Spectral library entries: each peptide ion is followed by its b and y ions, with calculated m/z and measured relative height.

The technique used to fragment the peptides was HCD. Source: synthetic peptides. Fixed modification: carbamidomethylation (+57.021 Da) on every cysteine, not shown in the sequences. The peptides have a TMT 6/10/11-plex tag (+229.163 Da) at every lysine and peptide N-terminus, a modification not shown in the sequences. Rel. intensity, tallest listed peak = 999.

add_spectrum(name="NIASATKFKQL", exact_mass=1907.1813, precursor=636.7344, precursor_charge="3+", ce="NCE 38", MZ=[132.102,344.213,457.297,528.334,561.376,572.858,611.900,615.366,617.418,646.392,647.418,686.403,690.934,726.453,764.487,782.995,787.451,1121.745,1222.792,1380.861], abundance=[30,999,519,400,110,220,130,270,280,240,190,180,310,549,310,310,110,50,50,50], assignment=["y1","b1","b2","b3","y5++","b7++","y6++","b4","y3","b8++","y7++","b5","y8++","y9++","y4","y10++","b6","y5","y6","y8"])

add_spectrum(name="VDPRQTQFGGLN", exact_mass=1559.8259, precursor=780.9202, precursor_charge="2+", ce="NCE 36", MZ=[133.061,246.145,329.239,444.266,527.796,601.330,629.841,658.351,714.893,1054.584,1117.575,1315.696], abundance=[50,10,70,999,20,20,20,90,40,20,779,30], assignment=["y1","y2","b1","b2","b7++","b8++","b9++","b10++","b11++","b7","y10","b10"])

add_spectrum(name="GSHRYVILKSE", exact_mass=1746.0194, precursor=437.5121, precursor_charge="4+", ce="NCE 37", MZ=[148.060,223.133,235.092,277.487,287.192,310.510,334.195,374.224,415.727,465.261,504.985,511.283,521.803,533.996,578.345,592.350,705.434,929.515], abundance=[460,30,629,40,30,50,330,40,280,949,999,30,729,120,230,380,110,40], assignment=["y1","b4+++","y2","b5+++","b1","b6+++","b4++","b2","b5++","b6++","b9+++","b3","b7++","b10+++","b8++","y3","y4","b6"])

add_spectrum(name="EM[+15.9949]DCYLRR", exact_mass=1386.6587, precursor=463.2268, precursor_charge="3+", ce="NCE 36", MZ=[175.119,222.656,304.187,331.220,359.213,384.203,441.716,444.304,506.248,607.367,621.275,767.398,781.306], abundance=[420,20,50,100,160,999,90,30,40,20,90,10,30], assignment=["y1","y3++","y4++","y2","b1","y5++","y6++","y3","b2","y4","b3","y5","b4"])

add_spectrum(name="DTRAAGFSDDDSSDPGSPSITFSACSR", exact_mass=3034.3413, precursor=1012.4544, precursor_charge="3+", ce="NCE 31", MZ=[175.119,345.197,372.714,493.219,518.275,563.271,575.788,580.251,606.788,633.302,683.825,690.815,727.319,734.331,777.847,828.367,835.361,883.887,912.398,941.451,948.510,955.914,1028.483,1047.956,1104.498,1125.536,1155.022,1212.568,1269.589,1346.083,1366.642,1380.623,1655.733,1669.714,1770.760], abundance=[10,80,10,10,10,60,130,30,10,170,100,240,40,40,20,90,999,20,40,30,30,100,30,20,20,240,10,20,40,50,470,10,30,40,10], assignment=["y1","b1","b5++","y4","b8++","y10++","b9++","y5","y11++","b10++","y13++","b11++","y6","b12++","b13++","y7","b14++","b15++","b16++","y8","b7","b17++","y9","b19++","b20++","y10","b21++","y11","y12","y26++","y13","b11","y16","b14","y17"])

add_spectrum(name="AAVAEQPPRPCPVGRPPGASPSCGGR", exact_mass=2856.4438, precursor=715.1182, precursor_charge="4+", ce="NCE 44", MZ=[145.085,175.119,232.140,289.162,301.207,317.142,372.244,449.193,471.313,473.214,521.740,536.225,542.350,575.333,628.302,633.277,671.393,687.007,703.874,720.309,726.362,729.693,742.399,791.346,799.451,830.446,848.368,854.904,945.421,1042.474,1113.094], abundance=[50,470,40,140,500,40,839,100,999,100,200,130,929,50,40,450,859,40,150,220,200,50,30,160,420,30,340,340,559,899,40], assignment=["y3++","y1","y2","y3","b1","y6++","b2","y4","b3","y10++","y11++","y5","b4","b9++","y13++","y6","b5","y20+++","b11++","y7","y15++","y21+++","b20+++","y8","b6","b14++","y9","y17++","y10","y11","b20++"])

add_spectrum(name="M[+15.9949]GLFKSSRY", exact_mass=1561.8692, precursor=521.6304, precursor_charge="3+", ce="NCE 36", MZ=[182.081,338.182,377.206,425.214,434.227,435.256,508.790,512.246,526.322,547.311,565.332,569.838,593.843,613.354,869.504,1016.573], abundance=[80,40,20,60,70,30,80,40,110,70,90,40,999,80,30,40], assignment=["y1","y2","b1","y3","b2","y5++","y6++","y4","b5++","b3","y7++","b6++","y8++","b7++","y5","y6"])